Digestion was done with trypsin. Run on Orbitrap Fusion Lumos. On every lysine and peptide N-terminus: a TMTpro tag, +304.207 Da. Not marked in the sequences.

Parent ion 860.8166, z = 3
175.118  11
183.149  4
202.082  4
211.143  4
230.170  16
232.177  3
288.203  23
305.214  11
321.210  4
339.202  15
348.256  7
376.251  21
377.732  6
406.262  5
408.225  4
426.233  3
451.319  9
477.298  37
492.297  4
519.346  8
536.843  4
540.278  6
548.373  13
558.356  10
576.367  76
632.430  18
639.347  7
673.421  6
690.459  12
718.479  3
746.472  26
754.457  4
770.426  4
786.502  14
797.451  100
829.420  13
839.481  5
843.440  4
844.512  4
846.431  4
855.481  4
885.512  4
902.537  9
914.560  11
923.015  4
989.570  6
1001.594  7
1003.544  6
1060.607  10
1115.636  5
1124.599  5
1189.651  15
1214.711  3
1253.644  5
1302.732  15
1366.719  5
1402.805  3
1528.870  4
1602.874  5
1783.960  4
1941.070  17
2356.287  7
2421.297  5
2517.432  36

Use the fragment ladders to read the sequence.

The precursor, m/z 860.8166 with charge state 3+, has neutral mass 2579.428 Da.

y series, C-terminal residue first, counted from water plus a proton (19.018):
y1 175.118: +156.100 = R
y3 754.457: +579.339 = maybe K(+304.21) + M(+15.99); order not shown
y(n) 1124.599: +370.142 = residues left unassigned
y(n) 1253.644: +129.045 = E
y(n) 1366.719: +113.075 = L/I
End of the y ladder to MH+: 1213.72 = residues left unassigned

The b-ion series, read from the N-terminus, with a start of 1.007 (one proton):
b1 376.251: +375.244 = A with the terminal +304.21
b2 477.298: +101.047 = T
b3 576.367: +99.069 = V
b4 673.421: +97.054 = P
b5 786.502: +113.081 = L/I
b6 914.560: +128.058 = Q
b7 1001.594: +87.034 = S
b8 1115.636: +114.042 = N
b9 1214.711: +99.075 = V

These steps get as far as ATVPLQSNVLE<370.142><579.339>R, leaving the gaps open. L = Leu or Ile.

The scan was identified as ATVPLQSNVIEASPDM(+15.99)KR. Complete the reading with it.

370.142 = ASPD (calculated 370.149)
579.339 = M(+15.99)K(+304.21) (calculated 579.338)
Calculated mass 2579.424 Da; observed 2579.428 Da.

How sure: 99%
Labelled peaks:
b3+ 576.367
b2+ 477.298
b1+ 376.251
y15-CH4SO+ 1941.070
y9-CH4SO+ 1302.732
int PLQ 339.202
y8-CH4SO+ 1189.651
b5+ 786.502
a3+ 548.373
y3-CH4SO+ 690.459
tag ion 305.214
y1+ 175.118
b6+ 914.560
y7-CH4SO+ 1060.607
b3-H2O+ 558.356
y5-CH4SO+ 902.537
b7+ 1001.594
a1+ 348.256
int PLQSNV 639.347
int PLQSN 540.278
y6-CH4SO+ 989.570
b4+ 673.421
y3++ 377.732
parent-CH4SO+++ 839.481
y12-CH4SO+ 1602.874
y7+ 1124.599
b8+ 1115.636
y8+ 1253.644
y9+ 1366.719
y3+ 754.457
b9+ 1214.711
int PLQS 426.233